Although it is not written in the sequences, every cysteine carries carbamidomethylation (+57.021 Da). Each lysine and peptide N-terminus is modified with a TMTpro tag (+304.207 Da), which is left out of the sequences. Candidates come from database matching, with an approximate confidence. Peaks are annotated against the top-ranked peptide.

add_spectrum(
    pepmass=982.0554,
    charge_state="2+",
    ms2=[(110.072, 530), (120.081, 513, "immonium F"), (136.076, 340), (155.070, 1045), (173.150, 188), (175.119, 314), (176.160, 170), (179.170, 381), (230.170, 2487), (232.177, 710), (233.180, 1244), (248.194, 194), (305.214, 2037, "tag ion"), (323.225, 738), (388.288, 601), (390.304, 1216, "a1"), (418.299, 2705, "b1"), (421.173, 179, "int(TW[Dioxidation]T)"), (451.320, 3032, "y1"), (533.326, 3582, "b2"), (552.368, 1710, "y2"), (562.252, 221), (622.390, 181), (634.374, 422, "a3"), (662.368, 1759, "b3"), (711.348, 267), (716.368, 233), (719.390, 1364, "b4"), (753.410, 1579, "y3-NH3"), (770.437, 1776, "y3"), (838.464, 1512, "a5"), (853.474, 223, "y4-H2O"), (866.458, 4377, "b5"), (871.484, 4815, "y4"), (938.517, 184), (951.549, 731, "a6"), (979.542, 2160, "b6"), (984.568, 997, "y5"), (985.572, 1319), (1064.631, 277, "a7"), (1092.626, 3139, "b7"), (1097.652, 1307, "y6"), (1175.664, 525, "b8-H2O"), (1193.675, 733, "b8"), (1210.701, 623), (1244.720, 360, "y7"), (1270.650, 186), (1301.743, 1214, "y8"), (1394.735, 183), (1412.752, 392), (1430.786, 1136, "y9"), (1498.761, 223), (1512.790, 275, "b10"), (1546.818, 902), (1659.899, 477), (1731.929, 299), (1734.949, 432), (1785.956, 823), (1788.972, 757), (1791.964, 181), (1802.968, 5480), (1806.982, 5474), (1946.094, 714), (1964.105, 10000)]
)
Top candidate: LDEGFLITW[Dioxidation]TK (prob. 0.90)
Formula: C79[13C]14H145N15[15N]4O26; Explained intensity: 54%; Bond coverage: 10 of 10; Observed mass: 1962.096 Da; Stretches of unproven order: none

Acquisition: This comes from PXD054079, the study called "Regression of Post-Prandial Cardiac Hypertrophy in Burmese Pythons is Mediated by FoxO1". This one is from Python bivittatus. The sample: material: heart ventricle tissue; mixed: pooled feeding timepoints (TMT multiplex). The protease here was trypsin. The experiment used Q Exactive HF-X as its mass spectrometer. Fragment peaks have been charge-reduced to 1+ wherever their charge could be determined.